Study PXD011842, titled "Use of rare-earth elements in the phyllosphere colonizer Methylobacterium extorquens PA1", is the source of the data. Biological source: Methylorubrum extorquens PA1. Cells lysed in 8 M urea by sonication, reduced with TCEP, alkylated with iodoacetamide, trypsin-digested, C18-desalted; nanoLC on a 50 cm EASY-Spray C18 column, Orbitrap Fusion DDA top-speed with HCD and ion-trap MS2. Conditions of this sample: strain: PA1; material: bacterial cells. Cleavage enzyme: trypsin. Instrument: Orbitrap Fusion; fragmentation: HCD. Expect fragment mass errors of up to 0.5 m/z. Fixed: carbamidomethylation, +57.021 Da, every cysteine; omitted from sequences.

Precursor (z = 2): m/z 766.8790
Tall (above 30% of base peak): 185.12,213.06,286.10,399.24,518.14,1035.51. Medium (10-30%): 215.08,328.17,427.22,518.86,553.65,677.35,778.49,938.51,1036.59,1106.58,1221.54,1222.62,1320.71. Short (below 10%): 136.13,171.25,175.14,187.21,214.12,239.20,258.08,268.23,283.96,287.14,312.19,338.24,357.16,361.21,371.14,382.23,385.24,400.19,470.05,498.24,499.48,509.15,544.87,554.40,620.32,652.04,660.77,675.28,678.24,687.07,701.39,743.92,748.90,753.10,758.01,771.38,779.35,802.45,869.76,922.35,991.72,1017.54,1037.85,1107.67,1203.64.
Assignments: 175.14: y1 +R | 361.21: y2 +W | 620.32: y5 +TGT | 677.35: y6 +G | 778.49: y7 +T | 938.51: y8 +C | 1035.51: y9 +P | 518.14: y9^2 | 1106.58: y10 +A | 553.65: y10^2 | 1221.54: y11 +D | 1320.71: y12 +V | 660.77: y12^2 | 213.06: b2 +VL | 312.19: b3 +V | 427.22: b4 +D | 498.24: b5 +A | 1017.54: y9-18 | 1203.64: y11-18 | 185.12: a2 | 399.24: a4 | 758.01: prec-18^2 | 678.24: y6 M+1 | 779.35: y7 M+1 | 1036.59: y9 M+1 | 1107.67: y10 M+1 | 1222.62: y11 M+1
Best hit: VLVDAPCTGTGTWR
Match probability: 99%
Close rivals: none close
Molecular formula: C66H105N19O21S
Mass error: -1.2 ppm
Backbone bonds with an ion: 10 of 13
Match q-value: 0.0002
Neutral mass: 1531.743 Da
Residues the ladder does not order: V1-L2, T10-T12